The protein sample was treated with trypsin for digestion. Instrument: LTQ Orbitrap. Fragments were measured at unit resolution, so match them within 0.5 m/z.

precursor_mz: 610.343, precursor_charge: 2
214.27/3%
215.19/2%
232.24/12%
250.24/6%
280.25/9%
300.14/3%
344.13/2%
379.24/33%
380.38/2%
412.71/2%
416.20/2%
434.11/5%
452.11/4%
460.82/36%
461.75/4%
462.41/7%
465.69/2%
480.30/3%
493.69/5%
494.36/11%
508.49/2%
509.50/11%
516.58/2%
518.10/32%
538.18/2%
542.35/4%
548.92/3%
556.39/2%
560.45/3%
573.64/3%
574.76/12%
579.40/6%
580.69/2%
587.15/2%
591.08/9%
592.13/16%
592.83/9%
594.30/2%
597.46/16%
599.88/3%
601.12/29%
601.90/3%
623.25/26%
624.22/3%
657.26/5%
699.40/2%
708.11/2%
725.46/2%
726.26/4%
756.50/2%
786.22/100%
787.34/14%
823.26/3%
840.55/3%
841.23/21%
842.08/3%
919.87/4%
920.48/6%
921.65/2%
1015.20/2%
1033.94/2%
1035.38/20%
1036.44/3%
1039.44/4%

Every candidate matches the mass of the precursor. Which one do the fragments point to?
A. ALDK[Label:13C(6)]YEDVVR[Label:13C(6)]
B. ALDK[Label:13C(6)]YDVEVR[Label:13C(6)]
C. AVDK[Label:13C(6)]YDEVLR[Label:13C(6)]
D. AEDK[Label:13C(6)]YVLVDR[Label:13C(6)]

A (ALDK[Label:13C(6)]YEDVVR[Label:13C(6)]). b and y ions matched: 16 for A, 13 for B, 2 for C and 4 for D.

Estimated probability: 0.99
Labelled peaks: [(280.25, "y2"), (300.14, "b3"), (379.24, "y3"), (380.38, "y3 M+1"), (416.20, "b4-18"), (434.11, "b4"), (460.82, "y7^2"), (494.36, "y4"), (509.50, "y8-18^2"), (518.10, "y8^2"), (574.76, "y9^2"), (579.40, "b5-18"), (597.46, "b5"), (601.12, "prec-18^2"), (623.25, "y5"), (624.22, "y5 M+1"), (726.26, "b6"), (786.22, "y6"), (787.34, "y6 M+1"), (823.26, "b7-18"), (841.23, "b7"), (842.08, "b7 M+1"), (920.48, "y7"), (921.65, "y7 M+1"), (1035.38, "y8"), (1036.44, "y8 M+1"), (1039.44, "b9")]